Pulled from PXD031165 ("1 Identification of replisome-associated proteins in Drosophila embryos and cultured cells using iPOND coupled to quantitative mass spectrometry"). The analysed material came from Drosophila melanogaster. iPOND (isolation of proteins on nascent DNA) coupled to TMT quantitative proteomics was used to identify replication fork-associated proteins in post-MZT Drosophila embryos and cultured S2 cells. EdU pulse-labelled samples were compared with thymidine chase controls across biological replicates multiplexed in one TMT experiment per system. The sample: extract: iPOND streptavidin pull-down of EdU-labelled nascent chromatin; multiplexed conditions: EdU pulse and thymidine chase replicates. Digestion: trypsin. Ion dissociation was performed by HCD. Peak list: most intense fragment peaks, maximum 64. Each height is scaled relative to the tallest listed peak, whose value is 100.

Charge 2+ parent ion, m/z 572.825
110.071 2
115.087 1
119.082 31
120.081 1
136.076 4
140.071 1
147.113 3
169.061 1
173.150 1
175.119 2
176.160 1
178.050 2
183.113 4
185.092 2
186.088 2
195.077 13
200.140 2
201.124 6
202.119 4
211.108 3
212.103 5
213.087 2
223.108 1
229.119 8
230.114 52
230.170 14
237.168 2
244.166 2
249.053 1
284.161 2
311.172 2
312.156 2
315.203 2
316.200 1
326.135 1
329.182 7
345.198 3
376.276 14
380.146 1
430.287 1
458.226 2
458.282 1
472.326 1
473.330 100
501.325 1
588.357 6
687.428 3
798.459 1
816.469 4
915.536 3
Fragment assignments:
201.124	int VE-CO
202.119	a2
211.108	int VE-H2O
212.103	b2-H2O
213.087	b2-NH3
229.119	int VE
230.114	b2
230.170	tag ion
311.172	b3-H2O
312.156	b3-NH3
329.182	b3
376.276	y1
458.226	b4
473.330	y2
588.357	y3
687.428	y4
798.459	y5-H2O
816.469	y5
915.536	y6
Match: TQVEVDPK[TMT6plex]
Confidence: near certain, 99%
Not ruled out: none close
PTMs: a TMT 6/10/11-plex tag on K8
Molecular formula: C47[13C]4H86N11[15N]O17
Intensity explained: 71%
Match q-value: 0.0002
Observed mass: 1143.635 Da
Stretches of unproven order: T1-Q2